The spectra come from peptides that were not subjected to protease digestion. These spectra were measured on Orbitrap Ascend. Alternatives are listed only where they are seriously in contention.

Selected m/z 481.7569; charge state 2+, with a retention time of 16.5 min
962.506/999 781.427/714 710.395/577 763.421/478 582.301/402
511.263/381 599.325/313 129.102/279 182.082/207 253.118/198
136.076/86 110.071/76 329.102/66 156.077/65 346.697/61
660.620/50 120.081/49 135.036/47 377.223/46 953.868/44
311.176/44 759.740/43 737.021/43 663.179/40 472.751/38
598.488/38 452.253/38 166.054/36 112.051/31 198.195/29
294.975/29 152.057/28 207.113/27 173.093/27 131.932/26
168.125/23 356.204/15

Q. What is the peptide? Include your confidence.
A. APRADAKAY (confidence 0.99)

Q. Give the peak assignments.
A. {"136.076": "immonium Y", "182.082": "y1", "253.118": "y2", "346.697": "b7-H2O 2+", "452.253": "y4", "472.751": "parent-H2O 2+", "511.263": "b5", "582.301": "b6", "710.395": "b7", "763.421": "b8-H2O", "781.427": "b8", "962.506": "parent"}

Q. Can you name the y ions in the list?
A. y1, y2 and y4.

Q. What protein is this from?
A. Plectin (PLEC, Q15149), residues 3310 to 3318.